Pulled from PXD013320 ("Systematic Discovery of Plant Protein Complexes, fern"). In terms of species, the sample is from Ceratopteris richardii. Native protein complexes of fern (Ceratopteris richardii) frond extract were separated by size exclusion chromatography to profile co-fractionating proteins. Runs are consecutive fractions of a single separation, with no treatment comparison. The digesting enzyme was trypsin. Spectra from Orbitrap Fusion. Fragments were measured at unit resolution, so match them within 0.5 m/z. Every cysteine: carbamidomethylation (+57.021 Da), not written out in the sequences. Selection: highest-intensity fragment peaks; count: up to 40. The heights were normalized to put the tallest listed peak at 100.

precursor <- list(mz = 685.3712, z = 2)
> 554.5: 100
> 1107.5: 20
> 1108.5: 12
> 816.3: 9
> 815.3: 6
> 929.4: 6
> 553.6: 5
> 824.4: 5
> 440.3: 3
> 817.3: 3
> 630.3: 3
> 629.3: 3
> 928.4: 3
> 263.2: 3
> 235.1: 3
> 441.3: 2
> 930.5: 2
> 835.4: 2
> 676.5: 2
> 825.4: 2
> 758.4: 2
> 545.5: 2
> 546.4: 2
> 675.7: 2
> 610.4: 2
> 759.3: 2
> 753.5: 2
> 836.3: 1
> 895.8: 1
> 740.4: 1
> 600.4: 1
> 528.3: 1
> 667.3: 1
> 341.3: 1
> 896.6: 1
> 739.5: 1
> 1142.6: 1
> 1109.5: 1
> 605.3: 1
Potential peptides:
1) YVPSVSSYIINK - 90%
Calculated monoisotopic mass: 1368.7289 Da | Intensity explained: 67% | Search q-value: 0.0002
Peak identities:
> 554.5: 100 (y10 2+)
> 1107.5: 20 (y10)
> 1108.5: 12 (y10 13C)
> 816.3: 9 (?)
> 815.3: 6 (?)
> 929.4: 6 (?)
> 553.6: 5 (?)
> 824.4: 5 (y7)
> 440.3: 3 (?)
> 817.3: 3 (?)
> 630.3: 3 (?)
> 629.3: 3 (?)
> 928.4: 3 (?)
> 263.2: 3 (b2)
> 235.1: 3 (a2)
> 441.3: 2 (?)
> 930.5: 2 (?)
> 835.4: 2 (?)
> 676.5: 2 (precursor-H2O 2+)
> 825.4: 2 (y7 13C)
> 758.4: 2 (?)
> 545.5: 2 (?)
> 546.4: 2 (?)
> 675.7: 2 (?)
> 610.4: 2 (?)
> 759.3: 2 (?)
> 753.5: 2 (?)
> 836.3: 1 (?)
> 895.8: 1 (?)
> 740.4: 1 (?)
> 600.4: 1 (?)
> 528.3: 1 (?)
> 667.3: 1 (?)
> 341.3: 1 (?)
> 896.6: 1 (?)
> 739.5: 1 (?)
> 1142.6: 1 (?)
> 1109.5: 1 (?)
> 605.3: 1 (?)